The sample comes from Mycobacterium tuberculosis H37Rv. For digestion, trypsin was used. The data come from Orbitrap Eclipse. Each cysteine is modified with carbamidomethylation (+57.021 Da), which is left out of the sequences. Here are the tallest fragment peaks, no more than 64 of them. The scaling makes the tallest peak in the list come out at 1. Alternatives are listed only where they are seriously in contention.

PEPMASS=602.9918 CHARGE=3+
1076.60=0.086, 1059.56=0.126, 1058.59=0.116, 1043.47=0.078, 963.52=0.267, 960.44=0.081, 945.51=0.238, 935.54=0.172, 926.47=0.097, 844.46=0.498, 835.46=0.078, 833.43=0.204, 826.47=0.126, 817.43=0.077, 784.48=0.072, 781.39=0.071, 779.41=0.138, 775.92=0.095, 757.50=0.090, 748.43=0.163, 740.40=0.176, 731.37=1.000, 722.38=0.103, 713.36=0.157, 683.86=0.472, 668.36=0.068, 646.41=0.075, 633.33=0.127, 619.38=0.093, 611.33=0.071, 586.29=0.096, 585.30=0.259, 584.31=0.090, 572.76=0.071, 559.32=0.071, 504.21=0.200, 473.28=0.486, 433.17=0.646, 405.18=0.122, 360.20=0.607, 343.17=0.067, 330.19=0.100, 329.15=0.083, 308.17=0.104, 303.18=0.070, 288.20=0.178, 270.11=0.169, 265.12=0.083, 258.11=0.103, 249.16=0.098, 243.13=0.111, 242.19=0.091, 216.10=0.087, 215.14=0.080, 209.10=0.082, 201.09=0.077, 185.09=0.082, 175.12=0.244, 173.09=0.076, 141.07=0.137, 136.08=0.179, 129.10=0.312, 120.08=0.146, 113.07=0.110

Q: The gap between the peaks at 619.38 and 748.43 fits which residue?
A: Spacing 129.05 -> glutamate (E), residue mass 129.04.

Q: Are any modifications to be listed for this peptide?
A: No, none.

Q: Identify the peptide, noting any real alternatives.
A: LKTYLESQLEELGQR, 99%

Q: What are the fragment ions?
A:
731.37 → y6
360.20 → y3
844.46 → y7
473.28 → y4
963.52 → b8
585.30 → y5-NH3
175.12 → y1
945.51 → b8-H2O
136.08 → immonium Y
748.43 → b6
713.36 → y6-H2O
1058.59 → b9-H2O
243.13 → int. LE
619.38 → b5
242.19 → b2
584.31 → y5-H2O
216.10 → int. SQ
1076.60 → b9
265.12 → int. TY
215.14 → int. LE-CO
835.46 → b7
303.18 → y2
343.17 → y3-NH3